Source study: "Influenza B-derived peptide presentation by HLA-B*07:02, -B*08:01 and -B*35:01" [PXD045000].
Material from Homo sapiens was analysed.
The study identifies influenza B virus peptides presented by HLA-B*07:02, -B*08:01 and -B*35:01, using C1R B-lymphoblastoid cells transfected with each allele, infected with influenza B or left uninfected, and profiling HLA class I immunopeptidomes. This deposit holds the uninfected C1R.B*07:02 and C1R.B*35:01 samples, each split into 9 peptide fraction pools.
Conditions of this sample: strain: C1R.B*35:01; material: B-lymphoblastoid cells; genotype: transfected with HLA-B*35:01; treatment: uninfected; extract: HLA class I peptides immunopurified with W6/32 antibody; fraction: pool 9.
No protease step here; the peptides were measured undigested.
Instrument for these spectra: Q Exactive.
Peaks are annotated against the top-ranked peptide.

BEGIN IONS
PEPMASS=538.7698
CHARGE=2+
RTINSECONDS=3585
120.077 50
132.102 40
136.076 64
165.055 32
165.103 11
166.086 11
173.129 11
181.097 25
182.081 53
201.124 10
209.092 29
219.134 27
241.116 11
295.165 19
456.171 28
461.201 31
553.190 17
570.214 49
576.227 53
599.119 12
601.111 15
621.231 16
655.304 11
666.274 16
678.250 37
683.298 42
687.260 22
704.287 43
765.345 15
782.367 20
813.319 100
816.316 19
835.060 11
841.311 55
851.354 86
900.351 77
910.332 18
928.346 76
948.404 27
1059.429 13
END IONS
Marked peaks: y(1) +Y (182.081); y(2) +L (295.165); b(5) (570.214); b(6) +I (683.298); b(7) +V (782.367); b(5)-NH3 (553.190); b(6)-NH3 (666.274); b(7)-NH3 (765.345); a(6) (655.304); internal PDNE (456.171); immonium Y (136.076)
Assignment: NPDNEIVLY (99%)
Modified residues: none
Chemical formula: C48H73N11O17
Mass error: +6.0 ppm
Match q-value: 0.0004
Taxon: Homo sapiens
Precursor neutral mass: 1075.525 Da